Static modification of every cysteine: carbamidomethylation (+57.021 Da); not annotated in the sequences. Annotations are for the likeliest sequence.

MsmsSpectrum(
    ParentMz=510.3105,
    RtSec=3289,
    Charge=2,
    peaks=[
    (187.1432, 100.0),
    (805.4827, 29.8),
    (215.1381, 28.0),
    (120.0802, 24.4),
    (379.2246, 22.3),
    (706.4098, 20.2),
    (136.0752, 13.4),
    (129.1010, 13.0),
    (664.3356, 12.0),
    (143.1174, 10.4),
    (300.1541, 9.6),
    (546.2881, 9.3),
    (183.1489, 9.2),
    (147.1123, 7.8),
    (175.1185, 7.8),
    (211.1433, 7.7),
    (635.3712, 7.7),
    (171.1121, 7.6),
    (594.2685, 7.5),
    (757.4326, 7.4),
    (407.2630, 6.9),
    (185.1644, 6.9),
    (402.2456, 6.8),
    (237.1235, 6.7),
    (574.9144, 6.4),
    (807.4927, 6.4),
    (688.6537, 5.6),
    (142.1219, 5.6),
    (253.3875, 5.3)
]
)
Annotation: 147.1123 y_1 +K; 407.2630 y_3 +FI; 635.3712 y_5 +LD; 706.4098 y_6 +A; 805.4827 y_7 +V; 215.1381 b_2 +TL; 129.1010 y_1-H2O; 187.1432 a_2; 143.1174 internal VA-CO; 171.1121 internal VA; 300.1541 internal ALD; 120.0802 Imm-F
Possible peptides: {"TLVALDFIK": 0.99}
Calculated monoisotopic mass: 1018.6063 Da
Precursor error: +0.2 ppm
Cleavages seen: 5 of 8
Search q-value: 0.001
From protein: Zc3h12a-like Ribonuclease NYN domain-containing protein (nyn-1, O18125)
Position in protein: 327-335

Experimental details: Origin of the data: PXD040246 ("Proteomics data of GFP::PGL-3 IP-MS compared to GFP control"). Sampled organism(s): Caenorhabditis elegans. Conditions of this sample: material: embryos; treatment: heat stress (26 °C); extract: GFP-Trap immunoprecipitation. The proteins underwent trypsin digestion. MS2 spectra: HCD, acquired on Orbitrap Exploris 480.